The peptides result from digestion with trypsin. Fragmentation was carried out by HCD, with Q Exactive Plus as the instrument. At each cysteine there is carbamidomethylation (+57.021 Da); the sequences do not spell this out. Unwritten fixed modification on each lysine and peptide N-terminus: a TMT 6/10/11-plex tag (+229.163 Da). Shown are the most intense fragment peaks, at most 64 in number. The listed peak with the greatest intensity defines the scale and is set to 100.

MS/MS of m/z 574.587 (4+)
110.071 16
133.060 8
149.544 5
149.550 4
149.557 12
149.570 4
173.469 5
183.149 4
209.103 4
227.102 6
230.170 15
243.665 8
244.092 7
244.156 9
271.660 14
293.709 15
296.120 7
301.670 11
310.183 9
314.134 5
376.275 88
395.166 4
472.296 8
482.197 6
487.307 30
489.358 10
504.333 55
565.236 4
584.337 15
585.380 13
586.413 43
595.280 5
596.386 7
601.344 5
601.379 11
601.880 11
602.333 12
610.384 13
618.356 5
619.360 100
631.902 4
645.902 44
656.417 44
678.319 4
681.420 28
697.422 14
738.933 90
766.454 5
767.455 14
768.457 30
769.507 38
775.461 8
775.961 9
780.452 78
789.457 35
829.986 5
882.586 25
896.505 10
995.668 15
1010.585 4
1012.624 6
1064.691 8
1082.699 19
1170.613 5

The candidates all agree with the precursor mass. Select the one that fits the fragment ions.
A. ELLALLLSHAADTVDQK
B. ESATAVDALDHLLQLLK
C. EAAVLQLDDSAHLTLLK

Select A (ELLALLLSHAADTVDQK). Ion matches (b and y): 17 for A, 2 for B and 2 for C.

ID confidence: 99%
What each peak is: y1 376.275 | y2 504.333 | y3 619.360 | y3²⁺ 310.183 | b2 472.296 | b3 585.380 | b4 656.417 | b5 769.507 | b6 882.586 | b7 995.668 | b8 1082.699 | b9²⁺ 610.384 | b10²⁺ 645.902 | b11²⁺ 681.420 | b12²⁺ 738.933 | b13²⁺ 789.457 | b15²⁺ 896.505 | y2-NH3 487.307 | y2-NH3²⁺ 244.156 | y3-H2O 601.344 | y3-NH3 602.333 | y3-NH3²⁺ 301.670 | b8-H2O 1064.691 | b9-H2O²⁺ 601.379 | b13-H2O²⁺ 780.452 | b14-H2O²⁺ 829.986 | internal HA 209.103 | internal DQ 244.092 | internal HAAD 395.166 | imm H 110.071 | cleaved tag 230.170 | b9-H2O²⁺ iso1 601.880